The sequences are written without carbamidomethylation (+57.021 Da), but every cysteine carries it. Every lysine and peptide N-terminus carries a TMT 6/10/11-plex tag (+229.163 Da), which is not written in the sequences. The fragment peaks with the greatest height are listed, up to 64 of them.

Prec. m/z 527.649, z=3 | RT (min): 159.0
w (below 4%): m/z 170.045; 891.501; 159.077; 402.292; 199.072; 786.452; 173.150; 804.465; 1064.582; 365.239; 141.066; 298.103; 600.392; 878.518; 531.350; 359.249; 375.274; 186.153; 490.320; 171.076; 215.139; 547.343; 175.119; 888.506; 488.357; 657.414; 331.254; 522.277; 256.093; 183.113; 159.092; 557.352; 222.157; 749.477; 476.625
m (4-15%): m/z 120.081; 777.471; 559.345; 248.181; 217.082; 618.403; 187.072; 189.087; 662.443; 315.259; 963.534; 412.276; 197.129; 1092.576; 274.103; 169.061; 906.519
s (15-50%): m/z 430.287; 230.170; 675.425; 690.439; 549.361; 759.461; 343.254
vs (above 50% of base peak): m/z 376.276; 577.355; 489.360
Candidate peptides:
#1 LSFISEGEIK	99%
Mods: only the fixed ones; Elemental formula: C67[13C]8H123N13[15N]2O21; Bonds covered: 9 of 9; Species: Homo sapiens; Neutral mass: 1579.925 Da; Order taken from the database: none
Assigned peaks: 376.276 = y1+ +K, 489.360 = y2+ +I, 618.403 = y3+ +E, 675.425 = y4+ +G, 804.465 = y5+ +E, 891.501 = y6+ +S, 343.254 = b1+ +L, 430.287 = b2+ +S, 577.355 = b3+ +F, 690.439 = b4+ +I, 777.471 = b5+ +S, 906.519 = b6+ +E, 963.534 = b7+ +G, 1092.576 = b8+ +E, 359.249 = y1-NH3+, 600.392 = y3-H2O+, 657.414 = y4-H2O+, 786.452 = y5-H2O+, 412.276 = b2-H2O+, 559.345 = b3-H2O+, 759.461 = b5-H2O+, 888.506 = b6-H2O+, 315.259 = a1+, 402.292 = a2+, 549.361 = a3+, 662.443 = a4+, 749.477 = a5+, 878.518 = a6+, 1064.582 = a8+, 159.077 = internal EG-CO, 169.061 = internal EG-H2O, 187.072 = internal EG, 189.087 = internal SE-CO, 199.072 = internal SE-H2O, 217.082 = internal SE, 256.093 = internal SEG-H2O, 274.103 = internal SEG, 120.081 = imm(F), 230.170 = whole tag

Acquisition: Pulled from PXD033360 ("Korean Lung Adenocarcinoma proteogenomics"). The sample was sourced from Homo sapiens. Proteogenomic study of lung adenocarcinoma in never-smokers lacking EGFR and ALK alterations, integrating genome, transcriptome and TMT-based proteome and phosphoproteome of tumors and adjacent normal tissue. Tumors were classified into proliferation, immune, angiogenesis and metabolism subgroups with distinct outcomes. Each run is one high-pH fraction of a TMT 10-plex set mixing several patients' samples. Sample conditions: material: lung tissue; clinical group: never-smoker lung adenocarcinoma without EGFR or ALK alteration; extract: tryptic peptides, high-pH reversed-phase fraction, global proteome; fraction: 9. enzyme=trypsin. Data were collected with HCD fragmentation on Q Exactive.